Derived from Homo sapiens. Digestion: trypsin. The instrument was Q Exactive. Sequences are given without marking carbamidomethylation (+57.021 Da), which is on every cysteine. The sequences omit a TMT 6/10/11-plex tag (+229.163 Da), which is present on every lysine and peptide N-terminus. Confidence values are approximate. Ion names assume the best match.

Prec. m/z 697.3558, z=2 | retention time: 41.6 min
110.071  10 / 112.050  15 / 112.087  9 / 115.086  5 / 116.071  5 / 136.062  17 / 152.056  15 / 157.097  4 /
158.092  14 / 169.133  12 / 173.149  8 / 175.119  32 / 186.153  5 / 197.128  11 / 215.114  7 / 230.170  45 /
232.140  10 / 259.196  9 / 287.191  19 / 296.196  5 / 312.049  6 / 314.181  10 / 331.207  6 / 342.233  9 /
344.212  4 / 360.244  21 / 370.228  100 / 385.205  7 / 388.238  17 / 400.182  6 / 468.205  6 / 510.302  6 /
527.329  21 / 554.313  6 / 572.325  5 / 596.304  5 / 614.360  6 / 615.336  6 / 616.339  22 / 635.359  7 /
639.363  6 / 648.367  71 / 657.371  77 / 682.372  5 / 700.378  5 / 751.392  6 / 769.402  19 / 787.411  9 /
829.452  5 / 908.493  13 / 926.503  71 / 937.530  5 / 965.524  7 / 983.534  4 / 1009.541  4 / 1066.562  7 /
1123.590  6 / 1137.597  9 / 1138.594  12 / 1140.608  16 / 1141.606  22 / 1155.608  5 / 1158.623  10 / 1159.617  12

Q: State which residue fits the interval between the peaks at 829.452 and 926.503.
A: It works out to 97.051, which fits proline (P) (residue mass 97.053).

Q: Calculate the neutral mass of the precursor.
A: First m/z − 1.00728, then × 2: 1392.697 Da.

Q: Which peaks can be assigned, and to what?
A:
m/z 112.087: imm R-NH3
m/z 157.097: internal VG
m/z 158.092: y1-NH3
m/z 169.133: internal PV-CO
m/z 175.119: y1
m/z 197.128: internal PV
m/z 215.114: y2-NH3
m/z 230.170: cleaved tag
m/z 232.140: y2
m/z 259.196: a1
m/z 287.191: b1
m/z 296.196: internal PVV
m/z 314.181: y3-NH3
m/z 331.207: y3
m/z 370.228: b2-H3PO4
m/z 400.182: internal PSQS
m/z 468.205: b2
m/z 510.302: y5-NH3
m/z 527.329: y5
m/z 554.313: b4-H3PO4
m/z 596.304: internal PSQSPV
m/z 614.360: y6
m/z 648.367: parent-H3PO4++
m/z 682.372: b5-H3PO4
m/z 769.402: b6-H3PO4
m/z 829.452: y8
m/z 908.493: y9-H2O
m/z 926.503: y9
m/z 965.524: b8-H3PO4
m/z 1009.541: y10-H3PO4

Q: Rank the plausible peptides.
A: GT[+79.9663]PSQSPVVGR [high, 95%]

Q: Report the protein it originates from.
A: Arf-GAP domain and FG repeat-containing protein 1 (AGFG1, P52594), residues 176 to 186.

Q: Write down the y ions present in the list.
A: y1, y2, y3, y5, y6, y8 and y9.